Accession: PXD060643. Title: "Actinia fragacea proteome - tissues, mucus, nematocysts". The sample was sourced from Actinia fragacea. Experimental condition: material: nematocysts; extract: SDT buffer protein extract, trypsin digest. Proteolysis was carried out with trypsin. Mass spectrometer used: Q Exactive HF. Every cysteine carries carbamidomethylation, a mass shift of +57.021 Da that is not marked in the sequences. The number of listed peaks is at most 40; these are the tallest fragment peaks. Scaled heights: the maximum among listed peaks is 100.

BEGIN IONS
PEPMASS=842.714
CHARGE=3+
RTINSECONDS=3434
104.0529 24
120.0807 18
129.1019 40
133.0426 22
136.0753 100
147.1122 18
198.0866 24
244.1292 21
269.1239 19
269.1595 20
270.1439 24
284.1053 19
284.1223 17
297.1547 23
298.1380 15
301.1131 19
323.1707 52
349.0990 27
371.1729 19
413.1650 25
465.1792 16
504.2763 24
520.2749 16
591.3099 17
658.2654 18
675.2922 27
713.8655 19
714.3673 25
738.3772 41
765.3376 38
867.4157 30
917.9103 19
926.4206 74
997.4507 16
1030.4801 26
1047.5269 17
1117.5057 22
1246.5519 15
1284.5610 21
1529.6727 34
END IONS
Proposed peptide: MGCLVNPPQPGEESYESFTQQK (90%)
Cleavages seen: 10 of 21 | Protein match: alanine transaminase (LOC116300404, A0A6P8ICA3) | Neutral mass: 2525.120 Da | Cleavage: one end was not made by the enzyme | Stretches of unproven order: M1-C3, L4-N6, P7-Q9, P10-E12, S17-F18, T19-Q21
Ion assignments:
104.05: Imm-M
120.08: Imm-F
129.10: y(1)-H2O
133.04: Imm-C(cam)
136.08: Imm-Y
147.11: y(1)
244.13: y(4)-NH3++
284.12: internal PGE
323.17: internal PPQ
349.10: b(3)
413.17: internal PGEE
504.28: y(4)
658.27: b(6)-NH3
675.29: b(6)
738.38: y(6)
765.34: y(13)++
867.42: y(7)
917.91: y(16)-NH3++
926.42: y(16)++
997.45: b(9)
1030.48: y(8)
1117.51: y(9)
1246.55: y(10)
1529.67: y(13)